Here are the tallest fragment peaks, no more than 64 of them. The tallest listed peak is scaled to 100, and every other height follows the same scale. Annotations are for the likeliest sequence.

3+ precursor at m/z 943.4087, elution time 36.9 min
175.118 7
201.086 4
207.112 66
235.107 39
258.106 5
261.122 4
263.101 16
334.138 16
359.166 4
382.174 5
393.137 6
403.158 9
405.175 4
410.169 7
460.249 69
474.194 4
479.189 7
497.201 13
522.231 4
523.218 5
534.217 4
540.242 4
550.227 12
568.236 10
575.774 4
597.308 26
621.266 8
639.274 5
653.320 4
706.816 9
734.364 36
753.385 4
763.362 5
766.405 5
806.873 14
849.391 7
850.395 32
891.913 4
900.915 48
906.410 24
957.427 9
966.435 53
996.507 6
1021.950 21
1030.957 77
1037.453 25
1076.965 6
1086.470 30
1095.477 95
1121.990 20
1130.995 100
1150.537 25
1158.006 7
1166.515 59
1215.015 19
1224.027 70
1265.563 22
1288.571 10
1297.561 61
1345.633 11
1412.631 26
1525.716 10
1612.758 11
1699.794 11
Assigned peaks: 175.118 = y(1) | 201.086 = AE internal | 207.112 = a(2) | 235.107 = b(2) | 258.106 = DAA internal | 263.101 = FD internal | 334.138 = FDA internal | 382.174 = b(3) | 405.175 = FDAA internal | 410.169 = FFD internal | 460.249 = y(4) | 479.189 = b(4)-H2O | 497.201 = b(4) | 540.242 = a(5) | 550.227 = b(5)-H2O | 568.236 = b(5) | 575.774 = y(10)++ | 597.308 = y(5) | 621.266 = b(6)-H2O | 639.274 = b(6) | 706.816 = y(12)++ | 734.364 = y(6) | 763.362 = y(13)++ | 806.873 = y(14)++ | 849.391 = y(7) | 850.395 = y(15)++ | 891.913 = y(16)-H2O++ | 900.915 = y(16)++ | 906.410 = y(8) | 957.427 = y(17)-H2O++ | 966.435 = y(17)++ | 1021.950 = y(18)-H2O++ | 1030.957 = y(18)++ | 1037.453 = y(9) | 1086.470 = y(19)-H2O++ | 1095.477 = y(19)++ | 1121.990 = y(20)-H2O++ | 1130.995 = y(20)++ | 1150.537 = y(10) | 1158.006 = y(21)-NH3++ | 1166.515 = y(21)++ | 1215.015 = y(22)-H2O++ | 1224.027 = y(22)++ | 1265.563 = y(11) | 1297.561 = y(23)++ | 1412.631 = y(12) | 1525.716 = y(13) | 1612.758 = y(14)
Top hit: SFFDAAEEMTSSLFDIMGDHHPSTR, probability 90%
Molecular formula: C122H178N32O42S2
Calculated monoisotopic mass: 2827.2218 Da
Neutral mass: 2827.204 Da
Residues the ladder does not order: S1-F2, P22-T24

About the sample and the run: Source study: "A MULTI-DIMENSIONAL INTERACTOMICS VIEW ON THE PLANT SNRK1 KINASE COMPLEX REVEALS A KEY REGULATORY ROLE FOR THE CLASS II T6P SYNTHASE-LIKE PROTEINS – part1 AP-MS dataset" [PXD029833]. Organism: Arabidopsis thaliana. The protein sample was treated with trypsin for digestion.